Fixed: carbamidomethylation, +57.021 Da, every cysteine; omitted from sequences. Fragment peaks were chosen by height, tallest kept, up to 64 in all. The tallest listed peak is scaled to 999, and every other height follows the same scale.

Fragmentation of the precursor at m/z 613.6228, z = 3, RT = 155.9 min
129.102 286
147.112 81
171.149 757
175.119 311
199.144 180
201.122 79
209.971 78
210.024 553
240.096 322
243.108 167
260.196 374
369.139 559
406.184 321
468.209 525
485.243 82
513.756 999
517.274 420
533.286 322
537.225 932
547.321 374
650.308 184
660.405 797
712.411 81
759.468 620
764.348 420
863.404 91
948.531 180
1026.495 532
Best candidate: GGQYEVLAEQNLMCAR (0.90)
PTMs: only the fixed ones
Monoisotopic mass: 1837.8451 Da
Share of listed intensity explained: 22%
Protein: Molybdopterin synthase sulfur carrier subunit (moaD, Q88NB9)
Protein positions: 41-56
Organism: Pseudomonas putida
Fragment annotation:
175.119  y1
243.108  b3
406.184  y3
537.225  y4
650.308  y5
764.348  y6

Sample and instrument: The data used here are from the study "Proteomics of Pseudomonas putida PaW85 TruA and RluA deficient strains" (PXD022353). Source organism: Pseudomonas putida KT2440. The sample: strain: PaW85 (KT2440 isogenic); material: whole cells; genotype: truA deletion; medium: M9 glucose + casamino acids; time: mid-log phase. Protease: trypsin. Spectra were acquired on LTQ Orbitrap XL.